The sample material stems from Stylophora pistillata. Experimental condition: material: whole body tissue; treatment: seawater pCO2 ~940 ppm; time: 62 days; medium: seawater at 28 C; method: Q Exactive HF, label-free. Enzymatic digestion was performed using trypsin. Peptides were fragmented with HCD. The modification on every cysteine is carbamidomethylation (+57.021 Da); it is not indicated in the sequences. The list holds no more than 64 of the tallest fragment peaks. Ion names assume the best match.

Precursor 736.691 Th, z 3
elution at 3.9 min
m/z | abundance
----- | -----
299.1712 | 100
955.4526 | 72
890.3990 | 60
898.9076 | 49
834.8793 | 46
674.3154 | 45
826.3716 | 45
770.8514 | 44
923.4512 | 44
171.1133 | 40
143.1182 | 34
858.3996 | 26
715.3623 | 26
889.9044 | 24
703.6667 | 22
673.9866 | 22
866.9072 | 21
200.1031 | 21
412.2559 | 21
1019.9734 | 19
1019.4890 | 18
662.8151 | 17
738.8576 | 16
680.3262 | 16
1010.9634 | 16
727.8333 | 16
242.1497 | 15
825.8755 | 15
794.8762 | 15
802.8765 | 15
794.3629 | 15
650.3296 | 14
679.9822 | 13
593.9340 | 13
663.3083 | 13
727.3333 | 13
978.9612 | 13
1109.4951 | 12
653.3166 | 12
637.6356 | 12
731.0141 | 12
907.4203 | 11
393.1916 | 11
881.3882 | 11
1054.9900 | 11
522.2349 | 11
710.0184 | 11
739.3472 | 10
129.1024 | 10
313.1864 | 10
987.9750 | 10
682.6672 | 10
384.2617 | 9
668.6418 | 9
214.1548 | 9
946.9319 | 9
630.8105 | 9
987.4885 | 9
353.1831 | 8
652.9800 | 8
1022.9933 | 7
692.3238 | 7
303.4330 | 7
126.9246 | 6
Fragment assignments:
- y3+, 393.1916
- y4+, 522.2349
- y5+, 650.3296
- y7+, 907.4203
- y9+, 1109.4951
- y11++, 662.8151
- y12++, 727.3333
- y13++, 770.8514
- y14++, 834.8793
- y15++, 898.9076
- y16++, 955.4526
- y17++, 1019.4890
- y18++, 1054.9900
- y18+++, 703.6667
- b2+, 171.1133
- b3+, 299.1712
- b4+, 412.2559
- y7-NH3+, 890.3990
- y11-CH4SO++, 630.8105
- y14-CH4SO++, 802.8765
- y14-H2O++, 825.8755
- y14-NH3++, 826.3716
- y15-CH4SO++, 866.9072
- y15-H2O++, 889.9044
- y16-CH4SO++, 923.4512
- y16-NH3++, 946.9319
- y17-NH3++, 1010.9634
- y18-CH4SO++, 1022.9933
- a2+, 143.1182
- a4+, 384.2617
- precursor-CH4SO+++, 715.3623
- precursor-NH3+++, 731.0141
- internal AQ, 200.1031
- internal QL-CO, 214.1548
- internal QL, 242.1497
- internal AQL, 313.1864
- y12++ isotope, 727.8333
Peptide matches:
- VAQLQQSESKSDQEKEAM[+15.9949]R - high, 99%
PTMs: oxidation on M18
Molecular formula: C88H150N28O36S
Theoretical neutral mass: 2207.0488 Da
Matched intensity: 72%
Backbone bonds with an ion: 13 of 18
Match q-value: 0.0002
Observed mass: 2207.051 Da